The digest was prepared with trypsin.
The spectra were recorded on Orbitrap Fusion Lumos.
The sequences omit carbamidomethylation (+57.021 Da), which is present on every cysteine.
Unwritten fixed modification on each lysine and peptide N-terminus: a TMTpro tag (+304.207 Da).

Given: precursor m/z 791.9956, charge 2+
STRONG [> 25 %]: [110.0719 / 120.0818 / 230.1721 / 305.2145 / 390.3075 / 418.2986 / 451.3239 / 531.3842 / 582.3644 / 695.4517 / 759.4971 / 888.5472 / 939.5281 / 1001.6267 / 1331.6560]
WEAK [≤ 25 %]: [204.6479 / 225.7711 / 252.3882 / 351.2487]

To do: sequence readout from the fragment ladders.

Precursor (2+) at m/z 791.9956: neutral mass 1581.977 Da.

From the C-terminus, the y series, with water plus one proton (19.018) as its origin:
y1 451.3239: +432.3061 = K(+304.21)
y2 582.3644: +131.0405 = M
y3 695.4517: +113.0873 = L/I
y5 939.5281: +244.0764 = a gap consistent with D + E, or M(+15.99) + P
From the final y ion to the whole peptide (MH+): 643.46 = unidentified residues

b ladder, starting at 1.007 for a proton, read from the N-terminus:
b1 418.2986: +417.2913 = L/I with the terminal +304.21
b2 531.3842: +113.0856 = L/I
b4 759.4971: +228.1129 = a gap consistent with D + L/I, or E + V, or M + P
b5 888.5472: +129.0501 = E
b6 1001.6267: +113.0795 = L/I
From the end of the b ladder to the whole peptide (MH+, less water): 563.35 = a gap consistent with K(+304.21) + M

Across the two ladders, b 531.3842 to the complement of y 939.5281: 113.08 = L/I
Across the two ladders, b 759.4971 to the complement of y 939.5281: 115.03 = D

Peptide: ILLDELMK | calculated mass: 1581.966 Da. The ladders do not distinguish L from I.

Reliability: confident, 99%
Assignments:
y1+ 451.3239
y2+ 582.3644
y3+ 695.4517
y5+ 939.5281
b1+ 418.2986
b2+ 531.3842
b4+ 759.4971
b5+ 888.5472
b6+ 1001.6267
a1+ 390.3075
whole tag 305.2145